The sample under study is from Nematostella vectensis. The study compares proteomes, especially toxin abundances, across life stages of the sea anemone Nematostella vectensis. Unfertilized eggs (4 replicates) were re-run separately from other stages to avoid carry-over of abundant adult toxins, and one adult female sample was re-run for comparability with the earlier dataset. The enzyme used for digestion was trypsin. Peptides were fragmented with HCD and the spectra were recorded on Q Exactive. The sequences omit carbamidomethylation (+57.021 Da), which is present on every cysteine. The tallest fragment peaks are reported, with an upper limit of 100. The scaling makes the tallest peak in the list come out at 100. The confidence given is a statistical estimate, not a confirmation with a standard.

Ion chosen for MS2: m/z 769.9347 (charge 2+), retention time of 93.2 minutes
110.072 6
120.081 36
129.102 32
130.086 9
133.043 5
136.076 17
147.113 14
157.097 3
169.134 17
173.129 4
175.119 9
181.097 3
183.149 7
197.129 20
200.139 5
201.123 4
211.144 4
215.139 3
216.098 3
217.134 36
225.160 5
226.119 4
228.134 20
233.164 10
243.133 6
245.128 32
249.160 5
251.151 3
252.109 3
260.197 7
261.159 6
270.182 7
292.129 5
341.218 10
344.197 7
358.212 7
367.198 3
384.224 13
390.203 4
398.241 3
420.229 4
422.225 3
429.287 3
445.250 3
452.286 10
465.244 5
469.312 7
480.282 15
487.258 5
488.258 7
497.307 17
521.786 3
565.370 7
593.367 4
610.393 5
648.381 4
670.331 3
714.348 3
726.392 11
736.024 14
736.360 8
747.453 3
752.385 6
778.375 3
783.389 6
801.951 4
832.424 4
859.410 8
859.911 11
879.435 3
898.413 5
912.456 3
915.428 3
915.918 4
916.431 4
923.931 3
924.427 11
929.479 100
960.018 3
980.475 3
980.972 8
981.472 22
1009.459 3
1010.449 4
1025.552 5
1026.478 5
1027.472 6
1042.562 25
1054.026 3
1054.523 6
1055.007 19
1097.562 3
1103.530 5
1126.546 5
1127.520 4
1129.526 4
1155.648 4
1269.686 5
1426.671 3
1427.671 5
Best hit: GVINILPGSGSVVGNR 0.99
Chemical formula: C66H115N21O21; Calculated mass: 1537.8576 Da; Precursor mass error: -1.8 ppm; Matched intensity: 32%; Bond coverage: 8 of 15; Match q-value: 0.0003; Protein match: 10-formyltetrahydrofolate dehydrogenase (NEMVEDRAFT_v1g200699, A7RQR3); Taxon: Nematostella vectensis; Order taken from the database: G1-V2, G8-V12, V13-N15
Fragment matches: 929.479 (y(10)), 129.102 (a(2)), 1042.562 (y(11)), 497.307 (b(5)), 480.282 (b(5)-17), 384.224 (b(4)), 341.218 (internal INI), 175.119 (y(1)), 270.182 (b(3)), 469.312 (a(5)), 465.244 (y(10)^2+), 610.393 (b(6)), 1269.686 (y(13)), 593.367 (b(6)-17), 1155.648 (y(12)), 832.424 (y(9)), 912.456 (y(10)-17), 157.097 (b(2)), 367.198 (b(4)-17), 521.786 (y(11)^2+), 445.250 (y(4))